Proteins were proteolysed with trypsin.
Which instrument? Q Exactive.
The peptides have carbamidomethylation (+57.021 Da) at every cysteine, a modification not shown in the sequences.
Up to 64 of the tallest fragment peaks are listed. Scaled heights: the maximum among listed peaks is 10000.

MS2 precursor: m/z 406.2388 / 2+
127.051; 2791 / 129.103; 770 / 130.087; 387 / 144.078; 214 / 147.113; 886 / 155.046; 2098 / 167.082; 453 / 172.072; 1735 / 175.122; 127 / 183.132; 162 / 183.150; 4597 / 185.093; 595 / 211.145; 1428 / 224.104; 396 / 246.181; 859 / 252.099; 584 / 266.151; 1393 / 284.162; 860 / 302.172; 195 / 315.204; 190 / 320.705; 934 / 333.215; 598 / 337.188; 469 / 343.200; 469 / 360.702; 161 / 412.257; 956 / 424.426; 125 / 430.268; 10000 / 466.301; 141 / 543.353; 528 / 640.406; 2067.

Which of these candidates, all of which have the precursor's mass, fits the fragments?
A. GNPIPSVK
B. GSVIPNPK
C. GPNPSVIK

A; GNPIPSVK. b and y ions matched: 8 for A, 1 for B and 2 for C.

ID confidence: firm
Fragment matches:
147.113 → y1
246.181 → y2
333.215 → y3
430.268 → y4
543.353 → y5
640.406 → y6
320.705 → y6(2+)
172.072 → b2
129.103 → y1-H2O
130.087 → y1-NH3
315.204 → y3-H2O
412.257 → y4-H2O
155.046 → b2-NH3
252.099 → b3-NH3
144.078 → a2
167.082 → internal-PS-H2O
183.150 → internal-PI-CO
185.093 → internal-PS
211.145 → internal-PI
266.151 → internal-PSV-H2O
284.162 → internal-PSV